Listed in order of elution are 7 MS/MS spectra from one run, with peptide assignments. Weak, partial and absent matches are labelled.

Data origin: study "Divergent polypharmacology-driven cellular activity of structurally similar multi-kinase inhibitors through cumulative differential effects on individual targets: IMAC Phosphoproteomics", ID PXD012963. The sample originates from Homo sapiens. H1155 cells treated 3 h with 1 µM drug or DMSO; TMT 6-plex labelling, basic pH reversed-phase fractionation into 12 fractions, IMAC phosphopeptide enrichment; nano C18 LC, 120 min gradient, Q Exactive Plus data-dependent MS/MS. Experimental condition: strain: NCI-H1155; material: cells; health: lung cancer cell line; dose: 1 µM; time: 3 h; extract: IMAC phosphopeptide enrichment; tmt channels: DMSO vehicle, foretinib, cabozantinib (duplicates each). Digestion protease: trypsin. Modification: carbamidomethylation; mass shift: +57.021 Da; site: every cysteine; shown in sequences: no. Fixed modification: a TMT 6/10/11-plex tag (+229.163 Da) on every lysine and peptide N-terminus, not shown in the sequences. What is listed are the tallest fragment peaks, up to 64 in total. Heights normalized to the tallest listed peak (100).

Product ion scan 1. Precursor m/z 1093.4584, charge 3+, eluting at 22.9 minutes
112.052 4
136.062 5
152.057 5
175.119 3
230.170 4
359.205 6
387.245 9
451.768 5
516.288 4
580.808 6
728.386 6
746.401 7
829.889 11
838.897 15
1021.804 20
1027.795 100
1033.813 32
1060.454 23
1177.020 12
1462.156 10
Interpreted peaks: y(1) at 175.119, y(3) at 359.205, y(5) 2+ at 387.245, y(6) 2+ at 451.768, y(7) 2+ at 516.288, y(8) 2+ at 580.808, y(12) 2+ at 838.897, b(5) at 746.401, y(12)-H2O 2+ at 829.889, b(5)-H2O at 728.386, tag ion at 230.170
Ranked matches: {"GRSTDEY(ph)S(ph)EADEEEEEEEGKPSR picked at isotope +2": "tentative, 40%", "GRS(ph)TDEYS(ph)EADEEEEEEEGKPSR picked at isotope +2": "speculative, 30%", "GRST(ph)DEYS(ph)EADEEEEEEEGKPSR picked at isotope +2": "speculative, 10%", "GRS(ph)TDEY(ph)SEADEEEEEEEGKPSR picked at isotope +2": "speculative, 5%", "none of these": "speculative, 15%"}
Precursor neutral mass: 3277.353 Da (M+2 peak)

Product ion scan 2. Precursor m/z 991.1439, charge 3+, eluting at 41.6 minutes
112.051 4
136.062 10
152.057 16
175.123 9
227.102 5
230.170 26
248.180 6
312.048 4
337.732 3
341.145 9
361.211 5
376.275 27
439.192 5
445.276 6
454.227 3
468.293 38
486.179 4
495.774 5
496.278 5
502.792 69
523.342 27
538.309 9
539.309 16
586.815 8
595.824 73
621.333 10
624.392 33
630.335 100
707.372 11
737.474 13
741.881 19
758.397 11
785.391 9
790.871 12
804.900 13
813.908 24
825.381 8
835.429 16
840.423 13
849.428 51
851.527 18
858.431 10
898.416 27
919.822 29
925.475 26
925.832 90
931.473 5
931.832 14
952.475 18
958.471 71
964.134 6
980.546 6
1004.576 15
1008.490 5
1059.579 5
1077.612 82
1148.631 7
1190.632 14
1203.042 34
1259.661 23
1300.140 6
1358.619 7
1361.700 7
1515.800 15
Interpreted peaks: y(1) at 376.275, y(2) at 523.342, y(3) at 624.392, y(4) at 737.474, y(5) at 851.527, y(6) at 980.546, y(7) at 1077.612, y(7) 2+ at 539.309, b(2) 2+ at 337.732, b(4) 2+ at 445.276, b(5) at 1004.576, b(5) 2+ at 502.792, b(6) 2+ at 538.309, b(7) at 1190.632, b(7) 2+ at 595.824, y(13)-H3PO4 at 1515.800, y(13)-H3PO4 2+ at 758.397, b(7)-H2O 2+ at 586.815, b(8)-H3PO4 at 1259.661, b(8)-H3PO4 2+ at 630.335, b(10)-H3PO4 2+ at 707.372, b(11)-H3PO4 2+ at 790.871, b(14)-H3PO4 2+ at 898.416, int. PE at 227.102, int. PEN at 341.145, int. PENL at 454.227, tag ion at 230.170
Ranked matches: {"SKSQDADS(ph)PGS(ph)SGAPENLTFK picked at isotope +1": "good, 85%", "SKSQDADS(ph)PGSS(ph)GAPENLTFK picked at isotope +1": "speculative, 10%"}
Theoretical neutral mass: 2969.4029 Da
Precursor neutral mass: 2970.410 Da (M+1 peak)

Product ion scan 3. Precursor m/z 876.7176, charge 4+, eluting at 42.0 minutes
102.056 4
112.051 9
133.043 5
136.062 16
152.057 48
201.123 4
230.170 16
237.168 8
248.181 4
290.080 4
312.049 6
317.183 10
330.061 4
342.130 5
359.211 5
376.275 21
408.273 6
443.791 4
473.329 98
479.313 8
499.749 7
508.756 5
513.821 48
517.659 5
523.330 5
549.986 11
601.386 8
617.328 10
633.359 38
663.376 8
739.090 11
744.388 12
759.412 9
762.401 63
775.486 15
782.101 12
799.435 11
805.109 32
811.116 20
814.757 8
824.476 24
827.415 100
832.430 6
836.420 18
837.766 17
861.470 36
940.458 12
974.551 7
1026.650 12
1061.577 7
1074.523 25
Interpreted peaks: y(1) at 376.275, y(2) at 473.329, y(2) 2+ at 237.168, y(3) at 633.359, y(3) 2+ at 317.183, y(4) at 762.401, y(5) at 861.470, y(6) at 974.551, y(7) at 1061.577, b(1) at 359.211, b(3) 2+ at 408.273, b(4) 2+ at 443.791, b(5) 2+ at 479.313, b(16) 3+ at 814.757, y(4)-H2O at 744.388, b(6)-H3PO4 2+ at 513.821, b(9)-H3PO4 2+ at 824.476, int. SL at 201.123, int. EC at 290.080, E immonium at 102.056, C(cam) immonium at 133.043, tag ion at 230.170
Ranked matches: {"EKVAAS(ph)PKS(ph)PTAALNESLVECPK picked at isotope +1": "good, 95%"}
Theoretical neutral mass: 3501.8367 Da
Precursor neutral mass: 3502.841 Da (M+1 peak)

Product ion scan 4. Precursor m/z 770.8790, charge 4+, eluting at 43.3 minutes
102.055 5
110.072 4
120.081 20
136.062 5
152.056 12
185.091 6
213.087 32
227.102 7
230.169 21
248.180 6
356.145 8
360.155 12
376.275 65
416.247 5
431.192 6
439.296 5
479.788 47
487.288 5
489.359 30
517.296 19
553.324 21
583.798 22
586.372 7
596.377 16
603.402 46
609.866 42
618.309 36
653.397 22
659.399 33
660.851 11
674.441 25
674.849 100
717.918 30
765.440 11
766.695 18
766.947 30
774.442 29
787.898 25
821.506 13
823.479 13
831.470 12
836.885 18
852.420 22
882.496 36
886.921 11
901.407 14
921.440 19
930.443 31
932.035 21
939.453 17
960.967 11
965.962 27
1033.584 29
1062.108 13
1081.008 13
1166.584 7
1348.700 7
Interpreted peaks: y(1) at 376.275, y(2) at 489.359, y(3) at 603.402, y(4) at 674.441, y(5) at 821.506, y(7) at 1033.584, y(7) 2+ at 517.296, b(1) at 416.247, b(2) at 487.288, b(8) at 1166.584, b(8) 2+ at 583.798, b(12) 2+ at 836.885, b(13) 2+ at 901.407, y(3)-NH3 at 586.372, b(9)-H3PO4 2+ at 618.309, b(10)-H3PO4 at 1348.700, b(10)-H3PO4 2+ at 674.849, b(12)-H3PO4 2+ at 787.898, b(13)-H3PO4 2+ at 852.420, b(15)-H3PO4 2+ at 939.453, b(18)-H3PO4 2+ at 1081.008, int. PD-CO at 185.091, int. PD at 213.087, int. PE at 227.102, int. PEE at 356.145, int. PDF at 360.155, int. APDF at 431.192, E immonium at 102.055, H immonium at 110.072, F immonium at 120.081, tag ion at 230.169
Ranked matches: {"WAHAAREDS(ph)LPEESSAPDFANLK picked at isotope +1": "firm, 99%"}
Theoretical neutral mass: 3078.4854 Da
Precursor neutral mass: 3079.487 Da (M+1 peak)

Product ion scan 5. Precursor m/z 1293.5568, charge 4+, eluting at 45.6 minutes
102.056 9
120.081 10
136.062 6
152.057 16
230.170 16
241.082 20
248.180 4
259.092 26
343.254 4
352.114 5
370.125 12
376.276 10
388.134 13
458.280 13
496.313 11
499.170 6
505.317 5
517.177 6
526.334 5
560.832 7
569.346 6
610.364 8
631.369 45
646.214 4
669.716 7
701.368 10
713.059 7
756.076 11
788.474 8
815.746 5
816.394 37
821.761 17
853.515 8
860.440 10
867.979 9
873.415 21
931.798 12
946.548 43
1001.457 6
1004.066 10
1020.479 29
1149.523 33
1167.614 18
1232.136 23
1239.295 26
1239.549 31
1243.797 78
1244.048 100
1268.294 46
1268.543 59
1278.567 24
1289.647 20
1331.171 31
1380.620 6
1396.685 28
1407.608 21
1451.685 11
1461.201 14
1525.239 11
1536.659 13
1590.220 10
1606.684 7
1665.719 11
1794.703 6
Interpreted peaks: y(1) at 376.276, y(2) at 505.317, y(4) 2+ at 496.313, y(5) 2+ at 560.832, y(6) 2+ at 610.364, y(7) 3+ at 526.334, y(8) 2+ at 853.515, y(8) 3+ at 569.346, y(10) 2+ at 946.548, y(10) 3+ at 631.369, y(11) 2+ at 1004.066, y(11) 3+ at 669.716, b(1) at 343.254, b(2) at 458.280, b(4) at 701.368, b(5) at 816.394, b(6) at 873.415, b(7) at 1020.479, b(8) at 1149.523, b(9) at 1278.567, b(10) at 1407.608, b(11) at 1536.659, y(14)-H3PO4 2+ at 1167.614, y(15)-H3PO4 2+ at 1232.136, y(16)-H3PO4 2+ at 1289.647, p-H3PO4 4+ at 1268.543, int. EE-H2O at 241.082, int. EE at 259.092, int. EEE-H2O at 370.125, int. EEE at 388.134, int. EEEE at 517.177, E immonium at 102.056, F immonium at 120.081, tag ion at 230.170
Ranked matches: {"LDNEDGFEEEEEEEEEMT(ph)DES(ph)EEDGEEKVEKEEK picked at isotope +2": "firm, 99%"}
Theoretical neutral mass: 5168.1812 Da
Precursor neutral mass: 5170.198 Da (M+2 peak)

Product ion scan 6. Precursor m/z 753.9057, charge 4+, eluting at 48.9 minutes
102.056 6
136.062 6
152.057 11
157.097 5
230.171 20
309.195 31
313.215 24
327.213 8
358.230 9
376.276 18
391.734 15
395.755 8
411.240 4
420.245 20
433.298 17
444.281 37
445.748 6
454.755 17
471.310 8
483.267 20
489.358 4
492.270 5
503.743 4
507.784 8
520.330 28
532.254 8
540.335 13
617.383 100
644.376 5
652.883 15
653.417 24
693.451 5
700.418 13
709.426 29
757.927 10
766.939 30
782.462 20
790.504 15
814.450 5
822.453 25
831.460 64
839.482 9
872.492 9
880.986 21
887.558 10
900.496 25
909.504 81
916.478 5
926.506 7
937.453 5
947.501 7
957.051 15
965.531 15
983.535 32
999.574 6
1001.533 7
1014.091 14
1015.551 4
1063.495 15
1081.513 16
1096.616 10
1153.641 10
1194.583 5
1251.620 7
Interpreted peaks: y(1) at 376.276, y(2) at 433.298, y(3) at 520.330, y(4) at 617.383, y(4) 2+ at 309.195, y(7) at 947.501, y(8) 2+ at 652.883, y(9) 2+ at 709.426, y(10) 2+ at 766.939, y(11) 2+ at 831.460, y(12) 2+ at 880.986, y(13) 2+ at 909.504, b(1) at 358.230, b(2) at 471.310, b(6) at 937.453, b(8) at 1081.513, b(10) at 1251.620, y(5)-H2O at 700.418, y(10)-H2O 2+ at 757.927, y(11)-H2O 2+ at 822.453, y(13)-H2O 2+ at 900.496, b(3)-H3PO4 at 540.335, b(4)-H3PO4 at 653.417, b(5)-H3PO4 at 782.462, b(6)-H3PO4 at 839.482, b(8)-H3PO4 at 983.535, b(8)-H2O at 1063.495, b(9)-H3PO4 at 1096.616, b(10)-H3PO4 at 1153.641, int. GV at 157.097, E immonium at 102.056, tag ion at 230.171
Ranked matches: {"QLS(ph)LEGSGLGVEDLKDNTPSGK picked at isotope +1": "firm, 99%"}
Theoretical neutral mass: 3010.5832 Da
Precursor neutral mass: 3011.594 Da (M+1 peak)

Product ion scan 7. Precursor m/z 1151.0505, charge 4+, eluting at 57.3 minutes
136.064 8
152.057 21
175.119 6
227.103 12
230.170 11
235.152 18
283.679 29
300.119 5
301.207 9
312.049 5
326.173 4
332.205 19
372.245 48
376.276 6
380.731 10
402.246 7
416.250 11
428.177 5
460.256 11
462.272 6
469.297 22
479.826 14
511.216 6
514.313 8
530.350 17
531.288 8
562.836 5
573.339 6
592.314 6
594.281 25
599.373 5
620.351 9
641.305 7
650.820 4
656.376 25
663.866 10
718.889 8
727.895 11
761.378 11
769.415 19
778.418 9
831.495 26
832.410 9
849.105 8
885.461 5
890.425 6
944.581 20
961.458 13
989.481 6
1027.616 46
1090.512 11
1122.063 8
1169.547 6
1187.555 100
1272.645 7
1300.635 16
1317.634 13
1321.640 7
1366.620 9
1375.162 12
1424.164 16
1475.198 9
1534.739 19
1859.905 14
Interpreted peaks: y(1) at 175.119, y(4) at 402.246, y(5) at 531.288, y(7) at 761.378, y(8) at 832.410, y(9) at 961.458, y(11) at 1187.555, y(11) 2+ at 594.281, y(12) at 1300.635, y(12) 2+ at 650.820, y(14) at 1534.739, y(17) at 1859.905, y(23) 2+ at 1424.164, b(1) at 301.207, b(2) at 372.245, b(3) at 469.297, b(7) at 831.495, b(8) at 944.581, y(11)-H2O at 1169.547, y(23)-H3PO4 2+ at 1375.162, b(9)-H3PO4 at 1027.616, b(21)-H3PO4 2+ at 1321.640, int. PE at 227.103, int. PDS at 300.119, int. PEV at 326.173, int. PDSQ at 428.177, int. PPPPA at 460.256, int. PPPPAL at 573.339, tag ion at 230.170
Ranked matches: {"AAPPPPALT(ph)PDSQTVDSSCKT(ph)PEVSFLPEEATEEAGVR picked at isotope +2": "tentative, 45%", "AAPPPPALT(ph)PDSQTVDSS(ph)CKTPEVSFLPEEATEEAGVR picked at isotope +2": "speculative, 30%", "AAPPPPALT(ph)PDSQTVDS(ph)SCKTPEVSFLPEEATEEAGVR picked at isotope +2": "speculative, 25%"}
Precursor neutral mass: 4600.173 Da (M+2 peak)